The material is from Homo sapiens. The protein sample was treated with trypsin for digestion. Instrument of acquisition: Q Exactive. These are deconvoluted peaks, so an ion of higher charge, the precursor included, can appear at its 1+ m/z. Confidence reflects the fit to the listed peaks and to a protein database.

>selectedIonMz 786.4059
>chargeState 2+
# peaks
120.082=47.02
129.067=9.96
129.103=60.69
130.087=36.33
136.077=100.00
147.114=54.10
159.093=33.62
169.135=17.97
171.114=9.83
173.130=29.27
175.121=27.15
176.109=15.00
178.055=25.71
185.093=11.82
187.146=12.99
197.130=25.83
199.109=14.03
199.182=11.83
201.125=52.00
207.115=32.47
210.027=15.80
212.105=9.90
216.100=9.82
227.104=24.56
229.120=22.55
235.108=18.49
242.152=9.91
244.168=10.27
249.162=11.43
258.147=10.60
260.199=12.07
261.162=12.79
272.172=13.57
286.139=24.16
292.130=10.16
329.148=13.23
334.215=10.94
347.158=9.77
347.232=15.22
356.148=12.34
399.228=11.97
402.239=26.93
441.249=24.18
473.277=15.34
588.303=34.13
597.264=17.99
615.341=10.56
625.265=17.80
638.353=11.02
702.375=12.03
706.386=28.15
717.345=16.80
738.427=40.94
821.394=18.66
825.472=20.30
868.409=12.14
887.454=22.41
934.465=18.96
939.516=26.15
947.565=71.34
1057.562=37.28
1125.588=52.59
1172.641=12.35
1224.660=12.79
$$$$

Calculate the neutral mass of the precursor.
(m/z − 1.00728) × 2 = 1570.797 Da.

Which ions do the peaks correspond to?
129.103 = y1-18, 130.087 = y1-17, 136.077 = imm Y, 147.114 = y1, 201.125 = a2, 229.120 = b2, 258.147 = a3, 260.199 = y2, 286.139 = b3, 347.232 = y3, 473.277 = internal PVLY, 597.264 = a6, 625.265 = b6, 638.353 = y5, 821.394 = b8, 934.465 = b9, 947.565 = y8

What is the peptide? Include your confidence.
DLGDSHPVLYQSLK 0.99

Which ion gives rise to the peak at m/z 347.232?
What appears at m/z 347.232 is y3, namely the last 3 residues (SLK), charge 1+.

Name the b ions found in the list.
b2, b3, b6, b8 and b9.

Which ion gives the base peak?
Ion: imm Y. m/z: 136.077. Corresponds to the immonium ion of tyrosine.